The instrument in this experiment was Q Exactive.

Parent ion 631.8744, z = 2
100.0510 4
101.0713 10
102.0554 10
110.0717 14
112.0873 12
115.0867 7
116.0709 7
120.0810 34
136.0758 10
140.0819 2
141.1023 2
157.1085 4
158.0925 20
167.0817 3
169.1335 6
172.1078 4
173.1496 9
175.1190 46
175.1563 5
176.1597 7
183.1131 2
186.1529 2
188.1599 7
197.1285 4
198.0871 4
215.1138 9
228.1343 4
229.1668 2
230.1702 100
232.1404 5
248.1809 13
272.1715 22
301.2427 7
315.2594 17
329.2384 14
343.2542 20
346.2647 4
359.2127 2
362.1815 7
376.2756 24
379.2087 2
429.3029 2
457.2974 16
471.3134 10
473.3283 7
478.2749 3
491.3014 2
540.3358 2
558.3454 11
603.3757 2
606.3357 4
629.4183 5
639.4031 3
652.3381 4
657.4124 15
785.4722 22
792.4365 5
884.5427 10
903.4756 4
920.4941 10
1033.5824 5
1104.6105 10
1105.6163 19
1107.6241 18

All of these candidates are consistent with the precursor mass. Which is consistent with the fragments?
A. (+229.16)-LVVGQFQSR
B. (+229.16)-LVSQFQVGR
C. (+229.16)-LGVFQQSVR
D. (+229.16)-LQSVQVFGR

D - (+229.16)-LQSVQVFGR.

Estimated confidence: 99%
Assignments:
Imm-Q: 101.0713
Imm-R-NH3: 112.0873
Imm-F: 120.0810
y1-H2O: 157.1085
y1-NH3: 158.0925
y1: 175.1190
y2-NH3: 215.1138
cleaved tag: 230.1702
y2: 232.1404
a1: 315.2594
b1: 343.2542
y3-NH3: 362.1815
y3: 379.2087
b2: 471.3134
y4: 478.2749
b3-H2O: 540.3358
b3: 558.3454
y5: 606.3357
a4: 629.4183
b4-H2O: 639.4031
b4: 657.4124
b5: 785.4722
y7: 792.4365
b6: 884.5427
y8-NH3: 903.4756
y8: 920.4941